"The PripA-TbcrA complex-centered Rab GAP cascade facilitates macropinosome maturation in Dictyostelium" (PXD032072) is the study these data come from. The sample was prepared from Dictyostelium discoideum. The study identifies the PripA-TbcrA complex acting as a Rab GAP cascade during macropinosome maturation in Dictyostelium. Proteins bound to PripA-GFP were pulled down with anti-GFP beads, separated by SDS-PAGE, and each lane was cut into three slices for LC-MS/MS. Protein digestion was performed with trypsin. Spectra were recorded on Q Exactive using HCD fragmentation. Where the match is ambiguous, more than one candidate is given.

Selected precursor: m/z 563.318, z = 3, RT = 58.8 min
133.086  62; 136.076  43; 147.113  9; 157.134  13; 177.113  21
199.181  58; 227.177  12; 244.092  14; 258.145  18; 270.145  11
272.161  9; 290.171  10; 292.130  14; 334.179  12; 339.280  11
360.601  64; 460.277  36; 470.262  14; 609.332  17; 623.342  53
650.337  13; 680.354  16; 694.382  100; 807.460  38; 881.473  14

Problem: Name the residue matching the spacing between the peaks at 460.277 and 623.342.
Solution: Peak-to-peak difference 163.065; matches tyrosine (Y), residue mass 163.063.

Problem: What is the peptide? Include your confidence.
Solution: IINEPTAAAIAYGLE[Methyl]K
Reliability: 90%
Close rivals: none

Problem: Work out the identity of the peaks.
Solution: 136.076 immonium Y, 147.113 y1+, 199.181 a2+, 227.177 b2+, 244.092 internal NE, 270.145 internal PTA, 272.161 y2-H2O+, 290.171 y2+, 292.130 internal AYG, 334.179 internal YGL, 460.277 y4+, 470.262 b4+, 623.342 y5+, 694.382 y6+, 807.460 y7+, 881.473 b9+

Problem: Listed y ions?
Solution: y1, y2, y4, y5, y6 and y7.